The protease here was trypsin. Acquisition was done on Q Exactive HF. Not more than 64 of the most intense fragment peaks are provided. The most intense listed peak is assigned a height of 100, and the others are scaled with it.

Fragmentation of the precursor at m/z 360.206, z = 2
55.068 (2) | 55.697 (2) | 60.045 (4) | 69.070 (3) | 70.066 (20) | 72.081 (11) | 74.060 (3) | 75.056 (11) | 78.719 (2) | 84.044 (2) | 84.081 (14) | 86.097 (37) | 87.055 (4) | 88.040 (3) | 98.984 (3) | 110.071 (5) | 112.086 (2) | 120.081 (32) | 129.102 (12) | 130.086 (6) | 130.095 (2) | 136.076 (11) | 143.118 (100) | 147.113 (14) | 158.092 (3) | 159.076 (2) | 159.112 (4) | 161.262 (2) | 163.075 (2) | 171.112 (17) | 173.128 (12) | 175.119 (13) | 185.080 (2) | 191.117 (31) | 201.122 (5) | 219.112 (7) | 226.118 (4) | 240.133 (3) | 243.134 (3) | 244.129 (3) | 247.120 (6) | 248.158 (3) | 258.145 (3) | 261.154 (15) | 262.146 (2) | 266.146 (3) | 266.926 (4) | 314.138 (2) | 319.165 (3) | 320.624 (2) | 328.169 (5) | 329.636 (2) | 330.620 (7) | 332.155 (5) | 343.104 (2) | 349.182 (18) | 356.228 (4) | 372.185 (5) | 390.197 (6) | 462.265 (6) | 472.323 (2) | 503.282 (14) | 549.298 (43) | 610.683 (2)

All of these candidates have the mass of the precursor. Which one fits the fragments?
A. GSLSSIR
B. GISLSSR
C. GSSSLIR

B, peptide GISLSSR. b and y ions with a match: 3 for A, 6 for B and 1 for C.

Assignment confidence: confident
Explained peaks:
60.045	imm(S)
86.097	imm(L/I)
112.086	imm(R-NH3)
143.118	a(2)
158.092	y(1)-NH3
171.112	b(2)
173.128	internal IS-CO
175.119	y(1)
201.122	internal IS
240.133	b(3)-H2O
258.145	b(3)
266.146	y(5)-H2O++
332.155	y(3)-NH3
349.182	y(3)
462.265	y(4)
549.298	y(5)